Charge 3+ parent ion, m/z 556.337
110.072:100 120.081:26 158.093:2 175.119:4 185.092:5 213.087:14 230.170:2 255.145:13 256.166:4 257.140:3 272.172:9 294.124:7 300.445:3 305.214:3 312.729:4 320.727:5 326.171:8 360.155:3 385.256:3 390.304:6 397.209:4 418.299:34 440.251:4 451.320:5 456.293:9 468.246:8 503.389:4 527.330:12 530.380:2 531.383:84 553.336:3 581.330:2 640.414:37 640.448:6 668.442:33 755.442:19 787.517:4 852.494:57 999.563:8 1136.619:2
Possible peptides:
#1 [TMTpro]-LLHFPDLAALPR (99%)
Calculated mass: 1665.9891 Da
Cleavages seen: 11 of 11
Taxon: Homo sapiens
Order not fixed by the main ion series: none
Fragment ions: {"immonium H": 110.072, "b2": 531.383, "y8": 852.494, "y6": 640.414, "b1": 418.299, "b3": 668.442, "immonium F": 120.081, "y7": 755.442, "PD internal": 213.087, "y2-NH3": 255.145, "y5": 527.330, "y4": 456.293, "y2": 272.172, "y9": 999.563, "PDL internal": 326.171, "PDLAA internal": 468.246, "a1": 390.304, "a3": 640.448, "PD-CO internal": 185.092, "PDLA internal": 397.209, "y1": 175.119, "a2": 503.389, "LAA internal": 256.166, "intact tag": 305.214, "y3": 385.256, "FPD internal": 360.155, "y10": 1136.619, "y1-NH3": 158.093, "PDLAAL internal": 581.330}

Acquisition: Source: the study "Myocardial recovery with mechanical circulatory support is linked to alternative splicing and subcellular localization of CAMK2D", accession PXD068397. The specimen is from Homo sapiens. Enzymatic digestion was performed using trypsin. What were the spectra measured on? Q Exactive HF-X. Note that fragments of known charge are reported as if singly charged.